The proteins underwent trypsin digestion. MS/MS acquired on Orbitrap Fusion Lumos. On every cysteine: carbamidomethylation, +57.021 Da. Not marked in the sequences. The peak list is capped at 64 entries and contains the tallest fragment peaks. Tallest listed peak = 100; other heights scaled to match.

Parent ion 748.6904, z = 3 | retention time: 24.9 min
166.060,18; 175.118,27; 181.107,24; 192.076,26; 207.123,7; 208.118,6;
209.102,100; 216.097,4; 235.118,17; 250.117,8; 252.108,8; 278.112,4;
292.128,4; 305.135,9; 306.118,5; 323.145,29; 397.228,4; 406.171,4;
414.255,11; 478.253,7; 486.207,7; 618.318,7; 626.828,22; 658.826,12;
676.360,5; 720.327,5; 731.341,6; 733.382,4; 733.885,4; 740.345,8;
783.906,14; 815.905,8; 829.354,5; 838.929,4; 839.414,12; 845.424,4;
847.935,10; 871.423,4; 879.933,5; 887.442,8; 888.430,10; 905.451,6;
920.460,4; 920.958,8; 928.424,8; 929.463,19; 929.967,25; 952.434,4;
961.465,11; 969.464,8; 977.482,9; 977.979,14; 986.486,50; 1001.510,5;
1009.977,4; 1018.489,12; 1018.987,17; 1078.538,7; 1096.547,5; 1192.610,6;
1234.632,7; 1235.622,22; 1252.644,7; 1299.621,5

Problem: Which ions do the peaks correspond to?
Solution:
ion	m/z
y1+	175.118
y3+	478.253
y11++	658.826
y14++	815.905
y15++	879.933
y16++	961.465
y17++	1018.489
b2+	209.102
b3+	323.145
b4+	486.207
b7+	829.354
b8+	928.424
y3-CH4SO+	414.255
y8-CH4SO+	905.451
y8-NH3+	952.434
y11-CH4SO+	1252.644
y11-NH3+	1299.621
y11-CH4SO++	626.828
y14-CH4SO++	783.906
y15-CH4SO++	847.935
y15-NH3++	871.423
y16-CH4SO++	929.463
y17-CH4SO++	986.486
y17-NH3++	1009.977
b3-H2O+	305.135
b3-NH3+	306.118
b7-H2O++	406.171
a2+	181.107
y16-CH4SO++ M+1	929.967
y17++ M+1	1018.987

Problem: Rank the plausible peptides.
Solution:
1) AHNYQTNVPHIFTAGDM[Oxidation]RR - 99%

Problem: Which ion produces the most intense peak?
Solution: You are looking at b2+ at m/z 209.102, which corresponds to the first 2 residues (AH), charge 1+.

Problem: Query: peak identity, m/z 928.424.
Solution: m/z 928.424 = b8+; the first 8 residues (AHNYQTNV), charge 1+.